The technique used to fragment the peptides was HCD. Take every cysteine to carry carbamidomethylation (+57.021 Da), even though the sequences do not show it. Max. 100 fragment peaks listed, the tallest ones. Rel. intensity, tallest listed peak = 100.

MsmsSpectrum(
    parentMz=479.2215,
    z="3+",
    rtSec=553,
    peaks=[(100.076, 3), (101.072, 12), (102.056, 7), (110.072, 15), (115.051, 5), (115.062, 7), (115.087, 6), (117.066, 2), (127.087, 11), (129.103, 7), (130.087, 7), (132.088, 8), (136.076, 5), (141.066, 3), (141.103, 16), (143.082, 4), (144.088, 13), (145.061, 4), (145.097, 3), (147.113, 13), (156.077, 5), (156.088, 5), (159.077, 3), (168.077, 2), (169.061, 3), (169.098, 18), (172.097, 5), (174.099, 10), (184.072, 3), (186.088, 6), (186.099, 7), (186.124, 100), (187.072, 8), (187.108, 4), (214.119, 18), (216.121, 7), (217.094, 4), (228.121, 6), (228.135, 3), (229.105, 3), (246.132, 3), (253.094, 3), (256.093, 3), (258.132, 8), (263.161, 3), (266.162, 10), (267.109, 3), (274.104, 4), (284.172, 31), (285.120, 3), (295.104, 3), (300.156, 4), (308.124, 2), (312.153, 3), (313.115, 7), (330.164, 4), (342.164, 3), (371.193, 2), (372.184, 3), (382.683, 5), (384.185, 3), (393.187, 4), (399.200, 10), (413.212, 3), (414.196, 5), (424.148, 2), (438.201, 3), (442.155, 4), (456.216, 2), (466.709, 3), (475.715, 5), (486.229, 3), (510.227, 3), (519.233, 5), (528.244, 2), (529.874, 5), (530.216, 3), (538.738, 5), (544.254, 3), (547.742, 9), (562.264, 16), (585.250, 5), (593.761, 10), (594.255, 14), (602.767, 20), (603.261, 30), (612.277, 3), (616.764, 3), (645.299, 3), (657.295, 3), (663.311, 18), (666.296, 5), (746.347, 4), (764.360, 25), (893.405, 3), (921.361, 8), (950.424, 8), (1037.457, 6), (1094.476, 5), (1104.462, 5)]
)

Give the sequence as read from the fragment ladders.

Neutral precursor mass: 1434.643 Da, from m/z 479.2215 at charge 3+.

y ladder from the C-terminus, baseline water + proton = 19.018:
y1 147.113: +128.095 = K
y2 284.172: +137.059 = H
y4 562.264: +278.092 = possibly D + Y, or F + M, or M + M(+15.99)
y5 663.311: +101.047 = T
y6 764.360: +101.049 = T
y7 893.405: +129.045 = E
y8 950.424: +57.019 = G
y10 1094.476: +144.052 = possibly G + S
Subtract the last y ion from the whole peptide (MH+): 341.17 = a gap that this step does not resolve

b series read N-terminus first; origin at a proton (1.007):
b2 214.119: +213.112 = possibly G + R, or N + V
b4 399.200: +185.081 = possibly A + N, or G + Q
b5 486.229: +87.029 = S
b 1037.457: +551.228 = a gap that this step does not resolve
Remaining mass between the last b ion and MH+ - H2O: 380.18 = a gap that this step does not resolve

The complement of y 1094.476 lies 128.06 from b 214.119: Q
The complement of y 1094.476 lies 57.02 from b 399.200: G
The complement of y 562.264 lies 163.06 from b 1037.457: Y
The complement of y 284.172 lies 115.03 from b 1037.457: D

So far the sequence reads (213.112 Da)QGSGETTYDHK, with masses in place of the unread parts.

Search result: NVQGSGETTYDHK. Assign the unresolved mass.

NV weighs 213.111, for the gap of 213.112.
Its calculated mass is 1434.638 Da, and the precursor gives 1434.643.

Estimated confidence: secure
Fragment matches: immonium Q at 101.072 | immonium E at 102.056 | immonium H at 110.072 | internal-GS-CO at 117.066 | y1-H2O at 129.103 | y1-NH3 at 130.087 | immonium Y at 136.076 | internal-GS at 145.061 | y1 at 147.113 | internal-GE-CO at 159.077 | internal-GE-H2O at 169.061 | internal-QG at 186.088 | a2 at 186.124 | internal-GE at 187.072 | b2 at 214.119 | internal-VQ at 228.135 | internal-DH at 253.094 | internal-SGE-H2O at 256.093 | y2-H2O at 266.162 | internal-SGE at 274.104 | y2 at 284.172 | y6(2+) at 382.683 | b4 at 399.200 | y7-H2O(2+) at 438.201 | y8-H2O(2+) at 466.709 | y8(2+) at 475.715 | b5 at 486.229 | y9-H2O(2+) at 510.227 | y9(2+) at 519.233 | y10-H2O(2+) at 538.738 | y4-H2O at 544.254 | y10(2+) at 547.742 | y4 at 562.264 | y11-H2O(2+) at 602.767 | y11-NH3(2+) at 603.261 | y5-H2O at 645.299 | y5 at 663.311 | y6-H2O at 746.347 | y6 at 764.360 | y7 at 893.405 | y8 at 950.424 | b10 at 1037.457 | y10 at 1094.476